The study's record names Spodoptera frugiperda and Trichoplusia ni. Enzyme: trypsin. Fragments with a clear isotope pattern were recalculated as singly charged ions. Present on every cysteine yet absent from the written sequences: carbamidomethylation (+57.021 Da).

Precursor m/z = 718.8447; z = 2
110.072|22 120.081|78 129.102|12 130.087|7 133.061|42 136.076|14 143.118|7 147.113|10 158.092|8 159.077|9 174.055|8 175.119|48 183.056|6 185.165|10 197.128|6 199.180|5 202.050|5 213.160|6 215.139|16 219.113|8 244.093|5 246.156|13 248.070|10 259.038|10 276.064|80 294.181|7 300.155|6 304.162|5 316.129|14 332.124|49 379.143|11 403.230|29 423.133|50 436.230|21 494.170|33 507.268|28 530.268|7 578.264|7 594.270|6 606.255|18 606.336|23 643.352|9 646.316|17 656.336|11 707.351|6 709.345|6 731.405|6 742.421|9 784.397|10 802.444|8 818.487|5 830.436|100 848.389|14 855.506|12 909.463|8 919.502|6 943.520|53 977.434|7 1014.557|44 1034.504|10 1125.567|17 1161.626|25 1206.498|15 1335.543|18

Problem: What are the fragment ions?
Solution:
immonium F	120.08
y1-NH3	158.09
y1	175.12
FA internal	219.11
QD internal	244.09
a2	248.07
b2	276.06
y2	304.16
CFA internal	379.14
y3	403.23
b3	423.13
b4	494.17
y5	646.32
y7	830.44
y8	943.52
y9	1014.56
y10	1161.63

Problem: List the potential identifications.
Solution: DCFAILAQDVER
Probability: 99%

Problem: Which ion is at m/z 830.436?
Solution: What appears at m/z 830.436 is y7, namely the last 7 residues (LAQDVER), charge 1+.

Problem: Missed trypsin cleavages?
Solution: There are none.

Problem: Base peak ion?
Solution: The ion at m/z 830.436 is y7, corresponding to the last 7 residues (LAQDVER), charge 1+.

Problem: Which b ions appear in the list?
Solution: b2, b3 and b4.